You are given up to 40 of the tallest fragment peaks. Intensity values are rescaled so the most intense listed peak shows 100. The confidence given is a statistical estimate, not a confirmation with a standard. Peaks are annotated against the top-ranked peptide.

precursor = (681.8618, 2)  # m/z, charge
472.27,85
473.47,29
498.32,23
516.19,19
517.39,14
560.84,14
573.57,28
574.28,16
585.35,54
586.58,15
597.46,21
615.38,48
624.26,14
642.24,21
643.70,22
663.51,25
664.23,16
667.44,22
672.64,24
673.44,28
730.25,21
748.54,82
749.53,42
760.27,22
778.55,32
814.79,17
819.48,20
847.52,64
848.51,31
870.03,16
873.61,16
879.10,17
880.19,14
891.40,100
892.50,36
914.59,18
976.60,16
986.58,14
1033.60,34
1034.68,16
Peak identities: 472.27 -> y4; 585.35 -> y5; 748.54 -> y6; 847.52 -> y7; 976.60 -> y8; 1033.60 -> y9; 516.19 -> b5; 615.38 -> b6; 778.55 -> b7; 891.40 -> b8; 498.32 -> b5-H2O; 597.46 -> b6-H2O; 760.27 -> b7-H2O; 473.47 -> y4 isotope; 749.53 -> y6 isotope; 848.51 -> y7 isotope; 892.50 -> b8 isotope; 1034.68 -> y9 isotope
Top candidate: TDLGEVYLPEVK - almost certain
Calculated mass: 1361.7078 Da
Backbone bonds with an ion: 6 of 11
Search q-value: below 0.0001
Observed mass: 1361.709 Da
Order taken from the database: T1-L3, P9-K12

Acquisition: The study covers Bathymodiolus thermophilus and Bathymodiolus azoricus. Sample details: material: gill tissue. The protein sample was treated with trypsin for digestion. Expect fragment mass errors of up to 0.5 m/z.